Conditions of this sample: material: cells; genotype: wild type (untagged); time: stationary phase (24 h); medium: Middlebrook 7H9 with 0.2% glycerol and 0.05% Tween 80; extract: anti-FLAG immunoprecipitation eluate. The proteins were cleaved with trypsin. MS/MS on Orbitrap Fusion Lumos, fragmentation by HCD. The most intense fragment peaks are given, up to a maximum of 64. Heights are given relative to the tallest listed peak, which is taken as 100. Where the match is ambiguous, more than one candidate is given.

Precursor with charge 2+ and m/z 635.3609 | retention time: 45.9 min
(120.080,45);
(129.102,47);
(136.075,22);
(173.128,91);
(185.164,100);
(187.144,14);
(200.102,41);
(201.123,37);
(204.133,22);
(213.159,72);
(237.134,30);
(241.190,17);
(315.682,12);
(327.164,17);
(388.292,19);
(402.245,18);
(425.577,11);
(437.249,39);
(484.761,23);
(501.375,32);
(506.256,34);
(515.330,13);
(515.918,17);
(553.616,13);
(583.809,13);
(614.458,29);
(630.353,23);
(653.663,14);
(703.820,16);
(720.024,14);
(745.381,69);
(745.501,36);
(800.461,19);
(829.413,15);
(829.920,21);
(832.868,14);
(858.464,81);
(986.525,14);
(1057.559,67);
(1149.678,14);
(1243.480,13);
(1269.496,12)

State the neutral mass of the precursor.
Take the m/z, subtract 1.00728, multiply what remains by 2, and you get 1268.707 Da.

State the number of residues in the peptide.
11 residues long.

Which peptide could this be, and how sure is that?
LVAQLDDLNLR
Chance of being right: 0.99
Other contenders: -

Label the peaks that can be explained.
185.164: a2, 858.464: y7, 213.159: b2, 745.381: y6, 1057.559: y9, 484.761: y8-H2O^2+, 630.353: y5, 402.245: y3, 986.525: y8, 515.330: y4, 315.682: y5^2+